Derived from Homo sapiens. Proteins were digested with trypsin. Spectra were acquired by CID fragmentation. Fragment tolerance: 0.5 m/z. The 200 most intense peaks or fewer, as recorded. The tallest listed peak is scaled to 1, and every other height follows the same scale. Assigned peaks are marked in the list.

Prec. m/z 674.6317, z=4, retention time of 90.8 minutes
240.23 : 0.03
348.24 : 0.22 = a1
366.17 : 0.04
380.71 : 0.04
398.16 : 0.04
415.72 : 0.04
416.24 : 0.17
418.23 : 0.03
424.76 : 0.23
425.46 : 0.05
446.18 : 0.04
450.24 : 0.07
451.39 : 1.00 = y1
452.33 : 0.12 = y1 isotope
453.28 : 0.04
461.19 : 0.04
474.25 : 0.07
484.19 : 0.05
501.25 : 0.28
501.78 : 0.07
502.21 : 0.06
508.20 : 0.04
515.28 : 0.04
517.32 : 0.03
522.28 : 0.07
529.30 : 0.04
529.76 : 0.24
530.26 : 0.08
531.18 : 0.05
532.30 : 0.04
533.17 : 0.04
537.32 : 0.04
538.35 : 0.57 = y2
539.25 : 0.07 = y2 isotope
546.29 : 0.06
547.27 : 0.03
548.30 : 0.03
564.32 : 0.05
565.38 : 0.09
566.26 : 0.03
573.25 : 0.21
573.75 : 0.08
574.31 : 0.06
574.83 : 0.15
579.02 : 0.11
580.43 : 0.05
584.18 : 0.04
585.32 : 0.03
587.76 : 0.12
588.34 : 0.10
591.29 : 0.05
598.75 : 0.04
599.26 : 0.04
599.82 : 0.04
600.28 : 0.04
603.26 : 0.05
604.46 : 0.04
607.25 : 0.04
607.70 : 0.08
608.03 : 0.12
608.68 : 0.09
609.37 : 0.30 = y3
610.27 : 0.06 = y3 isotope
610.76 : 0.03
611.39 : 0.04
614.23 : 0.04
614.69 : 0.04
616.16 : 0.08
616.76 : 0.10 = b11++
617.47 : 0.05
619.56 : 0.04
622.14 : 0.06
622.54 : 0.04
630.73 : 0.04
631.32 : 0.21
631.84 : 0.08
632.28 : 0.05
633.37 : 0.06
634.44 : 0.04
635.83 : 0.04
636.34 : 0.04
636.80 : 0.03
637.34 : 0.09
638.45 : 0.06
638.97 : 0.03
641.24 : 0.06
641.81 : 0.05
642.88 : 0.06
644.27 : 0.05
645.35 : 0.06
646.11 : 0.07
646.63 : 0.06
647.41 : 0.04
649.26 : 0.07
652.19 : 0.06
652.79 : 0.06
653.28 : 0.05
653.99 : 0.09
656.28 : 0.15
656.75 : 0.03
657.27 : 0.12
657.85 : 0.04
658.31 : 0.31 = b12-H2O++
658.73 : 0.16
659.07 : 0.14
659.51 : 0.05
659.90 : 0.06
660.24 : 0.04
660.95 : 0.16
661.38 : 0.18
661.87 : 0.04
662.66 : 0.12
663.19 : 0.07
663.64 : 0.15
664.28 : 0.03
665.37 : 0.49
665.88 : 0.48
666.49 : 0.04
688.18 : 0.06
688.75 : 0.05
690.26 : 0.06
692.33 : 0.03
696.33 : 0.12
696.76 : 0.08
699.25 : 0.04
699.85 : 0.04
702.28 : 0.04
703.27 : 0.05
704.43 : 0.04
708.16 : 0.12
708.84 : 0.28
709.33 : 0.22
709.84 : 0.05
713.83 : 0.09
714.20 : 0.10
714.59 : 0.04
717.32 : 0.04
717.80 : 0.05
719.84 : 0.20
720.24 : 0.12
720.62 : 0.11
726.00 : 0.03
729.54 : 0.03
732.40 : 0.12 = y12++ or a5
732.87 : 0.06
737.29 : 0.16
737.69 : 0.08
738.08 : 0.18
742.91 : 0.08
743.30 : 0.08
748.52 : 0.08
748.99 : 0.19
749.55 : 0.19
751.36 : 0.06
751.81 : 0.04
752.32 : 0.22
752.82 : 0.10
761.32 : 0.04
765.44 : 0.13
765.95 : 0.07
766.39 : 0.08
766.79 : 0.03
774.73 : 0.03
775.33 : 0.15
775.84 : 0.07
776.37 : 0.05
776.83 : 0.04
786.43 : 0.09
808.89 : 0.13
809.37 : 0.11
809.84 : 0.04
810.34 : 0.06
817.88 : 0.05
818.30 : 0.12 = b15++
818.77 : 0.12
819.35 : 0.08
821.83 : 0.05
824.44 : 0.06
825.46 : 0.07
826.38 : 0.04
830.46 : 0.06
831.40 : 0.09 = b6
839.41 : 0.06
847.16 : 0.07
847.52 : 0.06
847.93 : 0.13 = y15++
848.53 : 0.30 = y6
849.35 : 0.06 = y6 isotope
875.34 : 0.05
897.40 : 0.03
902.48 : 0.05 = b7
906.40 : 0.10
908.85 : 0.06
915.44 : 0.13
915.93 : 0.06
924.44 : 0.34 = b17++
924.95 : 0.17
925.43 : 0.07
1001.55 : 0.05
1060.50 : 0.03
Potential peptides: {"(tmtpro)-AELAAAAVGSSTTSINVPAAASK(tmtpro)": "99%"}
Chemical formula: C104[13C]14H201N27[15N]4O39; Calculated monoisotopic mass: 2694.5049 Da; Protein: Gamma-tubulin complex component 2 (TUBGCP2, Q9BSJ2); Location: 106-128; Organism: Homo sapiens; Observed mass: 2694.498 Da; Residues the ladder does not order: A1-A6, G9-S11, T12-I15, N16-V17, P18-A20